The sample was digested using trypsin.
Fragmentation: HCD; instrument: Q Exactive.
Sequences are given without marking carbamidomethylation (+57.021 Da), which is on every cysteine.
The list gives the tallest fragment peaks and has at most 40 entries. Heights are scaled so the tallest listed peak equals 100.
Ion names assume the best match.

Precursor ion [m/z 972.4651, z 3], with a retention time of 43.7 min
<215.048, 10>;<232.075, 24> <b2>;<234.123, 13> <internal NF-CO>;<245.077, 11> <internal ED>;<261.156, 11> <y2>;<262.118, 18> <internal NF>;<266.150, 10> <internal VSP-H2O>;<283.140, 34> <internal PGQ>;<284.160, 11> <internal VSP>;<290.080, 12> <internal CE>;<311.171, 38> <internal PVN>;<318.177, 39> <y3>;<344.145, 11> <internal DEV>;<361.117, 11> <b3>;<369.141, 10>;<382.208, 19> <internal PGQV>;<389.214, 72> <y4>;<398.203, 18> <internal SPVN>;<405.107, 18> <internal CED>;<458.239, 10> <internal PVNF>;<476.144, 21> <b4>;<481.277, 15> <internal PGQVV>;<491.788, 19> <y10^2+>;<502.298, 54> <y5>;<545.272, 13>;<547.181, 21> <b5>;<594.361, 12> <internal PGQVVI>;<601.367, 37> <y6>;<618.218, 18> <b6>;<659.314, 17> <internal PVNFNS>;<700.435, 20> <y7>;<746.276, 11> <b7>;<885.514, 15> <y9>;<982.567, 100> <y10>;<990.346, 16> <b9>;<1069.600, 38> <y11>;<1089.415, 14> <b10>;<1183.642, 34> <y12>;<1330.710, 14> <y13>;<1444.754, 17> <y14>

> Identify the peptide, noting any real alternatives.
ACEDAAQDEVVSPVNFNSPGQVVIAGNK
Est. probability: 99%

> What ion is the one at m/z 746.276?
The peak at m/z 746.276 belongs to b7, i.e. the first 7 residues (ACEDAAQ), charge 1+.

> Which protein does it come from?
Malonyl CoA-acyl carrier protein transacylase (fabD, B6EIZ9), residues 146 to 173.